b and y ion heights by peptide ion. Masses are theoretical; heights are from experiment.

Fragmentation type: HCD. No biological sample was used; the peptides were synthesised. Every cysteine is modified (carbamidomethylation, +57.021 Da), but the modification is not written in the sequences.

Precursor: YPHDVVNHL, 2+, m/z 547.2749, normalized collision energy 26
261.1234 <5>[b2] 269.1608 <4>[y2]
383.2037 <2>[y3] 398.1823 <3>[b3]
417.2169 <100>[y7++] 465.7432 <23>[y8++]
481.7276 <9>[b8++] 581.3406 <4>[y5]
696.3675 <9>[y6] 711.3461 <1>[b6]
825.3890 <7>[b7] 833.4265 <12>[y7]
930.4792 <1>[y8]

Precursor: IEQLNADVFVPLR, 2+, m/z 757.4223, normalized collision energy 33
175.1190 <17>[y1] 243.1339 <35>[b2]
288.2030 <2>[y2] 371.1925 <60>[b3]
385.2558 <100>[y3] 484.3242 <17>[y4]
598.3195 <1>[b5] 631.3926 <27>[y5]
669.3566 <2>[b6] 730.4610 <25>[y6]
845.4880 <25>[y7] 916.5251 <20>[y8]
1030.5680 <38>[y9] 1143.6521 <18>[y10]
1271.7107 <7>[y11] 1400.7533 <1>[y12]

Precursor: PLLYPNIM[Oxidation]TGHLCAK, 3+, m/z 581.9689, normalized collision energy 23
211.1441 <39>[b2] 324.2282 <22>[b3]
487.2915 <11>[b4] 629.3076 <100>[y11++]
710.8392 <50>[y12++] 767.3812 <72>[y13++]
823.9233 <11>[y14++]

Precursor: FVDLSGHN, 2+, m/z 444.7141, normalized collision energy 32
247.1441 <27>[b2] 270.1197 <51>[y2]
327.1411 <23>[y3] 362.1711 <16>[b3]
414.1732 <46>[y4] 527.2573 <25>[y5]
642.2842 <100>[y6] 741.3526 <17>[y7]

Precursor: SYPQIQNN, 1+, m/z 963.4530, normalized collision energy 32
133.0608 <9>[y1] 247.1037 <26>[y2]
375.1623 <21>[y3] 476.2140 <16>[b4]
488.2463 <21>[y4] 713.3577 <100>[y6]

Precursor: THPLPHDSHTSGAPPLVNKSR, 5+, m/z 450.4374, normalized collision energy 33
175.1190 <17>[y1] 239.1139 <100>[b2]
252.6481 <6>[y4++] 262.1510 <18>[y2]
302.1823 <4>[y5++] 304.1871 <3>[y8+++]
336.1666 <3>[b3] 342.1848 <2>[b6++]
358.7243 <2>[y6++] 375.1808 <2>[b10+++]
390.2459 <20>[y3] 404.1915 <1>[b11+++]
407.2507 <30>[y7++] 423.1987 <21>[b12+++]
443.2143 <1>[b8++] 446.8777 <38>[b13+++]
449.2507 <8>[b4] 455.7771 <84>[y8++]
479.2286 <2>[b14+++] 491.2956 <2>[y9++]
504.2889 <80>[y4] 511.7438 <2>[b9++]
562.2676 <2>[b10++] 563.3224 <3>[y11++]
568.2922 <2>[y16+++] 600.6431 <2>[y17+++]
603.3573 <49>[y5] 634.2944 <12>[b12++]
669.8129 <43>[b13++] 716.4413 <18>[y6]
813.4941 <40>[y7] 885.4213 <2>[b8]
910.5469 <14>[y8] 1038.6055 <1>[y10]
1125.6375 <1>[y11]

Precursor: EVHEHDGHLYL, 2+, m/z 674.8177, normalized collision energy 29
132.1019 <3>[y1] 295.1652 <37>[y2]
366.1772 <20>[b3] 471.1967 <100>[b8++]
495.2198 <25>[b4] 527.7387 <94>[b9++]
560.7621 <38>[y9++] 602.3297 <7>[y5]
609.2703 <50>[b10++] 610.2964 <8>[y10++]
717.3566 <4>[y6] 747.3057 <7>[b6]
804.3271 <7>[b7] 854.4155 <12>[y7]
941.3860 <30>[b8] 983.4581 <11>[y8]
1054.4701 <19>[b9] 1120.5171 <7>[y9]

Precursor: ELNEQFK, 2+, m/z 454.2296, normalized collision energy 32
147.1128 <47>[y1] 243.1339 <8>[b2]
294.1812 <66>[y2] 333.1663 <2>[y5++]
357.1768 <3>[b3] 389.7083 <1>[y6++]
422.2398 <24>[y3] 551.2824 <35>[y4]
665.3253 <100>[y5] 778.4094 <9>[y6]

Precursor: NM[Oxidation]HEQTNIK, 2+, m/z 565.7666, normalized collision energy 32
147.1128 <48>[y1] 260.1969 <16>[y2]
262.0856 <26>[b2] 328.6265 <2>[b5++]
374.2398 <10>[y3] 379.1503 <2>[b6++]
399.1445 <9>[b3] 435.2274 <100>[y7++]
436.1718 <6>[b7++] 475.2875 <16>[y4]
492.7138 <2>[b8++] 508.7451 <20>[y8++]
528.1871 <10>[b4] 603.3461 <22>[y5]
656.2457 <9>[b5] 732.3887 <46>[y6]
869.4476 <62>[y7] 871.3363 <19>[b7]
984.4203 <6>[b8]

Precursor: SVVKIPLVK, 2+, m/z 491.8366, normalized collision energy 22
147.1128 <31>[y1] 187.1077 <44>[b2]
246.1812 <8>[y2] 286.1761 <15>[b3]
312.7076 <2>[b6++] 349.2522 <4>[y6++]
369.2496 <1>[b7++] 398.7864 <100>[y7++]
414.2711 <4>[b4] 418.7838 <1>[b8++]
448.3206 <7>[y8++] 456.3181 <17>[y4]
527.3552 <13>[b5] 569.4021 <22>[y5]
697.4971 <25>[y6] 737.4920 <10>[b7]
796.5655 <33>[y7] 836.5604 <19>[b8]

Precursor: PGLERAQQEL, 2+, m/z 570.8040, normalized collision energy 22
132.1019 <2>[y1] 155.0815 <5>[b2]
261.1445 <5>[y2] 268.1656 <2>[b3]
389.2031 <6>[y3] 397.2082 <4>[b4]
440.7354 <16>[b8++] 505.2567 <100>[b9++]
517.2617 <3>[y4] 624.3464 <5>[b6]
744.3999 <2>[y6] 752.4050 <13>[b7]
873.4424 <4>[y7] 880.4636 <14>[b8]
986.5266 <4>[y8] 1009.5061 <5>[b9]
1043.5480 <10>[y9]